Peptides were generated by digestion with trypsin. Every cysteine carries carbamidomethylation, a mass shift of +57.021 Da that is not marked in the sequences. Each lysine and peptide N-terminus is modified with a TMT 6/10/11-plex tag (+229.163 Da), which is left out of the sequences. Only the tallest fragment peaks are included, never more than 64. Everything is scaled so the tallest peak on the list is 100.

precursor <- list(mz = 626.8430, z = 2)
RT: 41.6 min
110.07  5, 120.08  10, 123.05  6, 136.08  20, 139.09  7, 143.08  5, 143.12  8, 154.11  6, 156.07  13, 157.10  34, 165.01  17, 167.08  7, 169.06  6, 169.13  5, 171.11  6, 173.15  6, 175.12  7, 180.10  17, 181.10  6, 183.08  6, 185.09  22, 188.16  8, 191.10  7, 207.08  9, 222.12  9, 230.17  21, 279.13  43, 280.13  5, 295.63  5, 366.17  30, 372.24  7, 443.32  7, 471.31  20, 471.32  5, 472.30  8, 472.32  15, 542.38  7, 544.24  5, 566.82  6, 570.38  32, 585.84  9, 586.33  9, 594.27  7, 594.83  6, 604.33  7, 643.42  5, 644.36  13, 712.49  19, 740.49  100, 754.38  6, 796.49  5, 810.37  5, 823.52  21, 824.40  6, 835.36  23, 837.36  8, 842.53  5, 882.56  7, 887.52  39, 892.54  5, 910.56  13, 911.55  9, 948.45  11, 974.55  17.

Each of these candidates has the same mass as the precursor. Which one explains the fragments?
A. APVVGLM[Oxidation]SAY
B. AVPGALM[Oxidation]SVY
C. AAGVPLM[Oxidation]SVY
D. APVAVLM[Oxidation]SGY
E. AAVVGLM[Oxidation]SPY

AAVVGLM[Oxidation]SPY, choice E. Matched fragment ions of the b and y series: 0 for A, 0 for B, 1 for C, 0 for D and 8 for E.

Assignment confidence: firm, 99%
Peaks accounted for: 279.13: y2 +PY, 366.17: y3 +S, 372.24: b2 +AA, 471.31: b3 +V, 570.38: b4 +V, 740.49: b6 +GL, 887.52: b7 +M[Oxidation], 974.55: b8 +S, 823.52: b7-CH4SO, 443.32: a3, 542.38: a4, 712.49: a6, 136.08: Imm-Y, 230.17: tag ion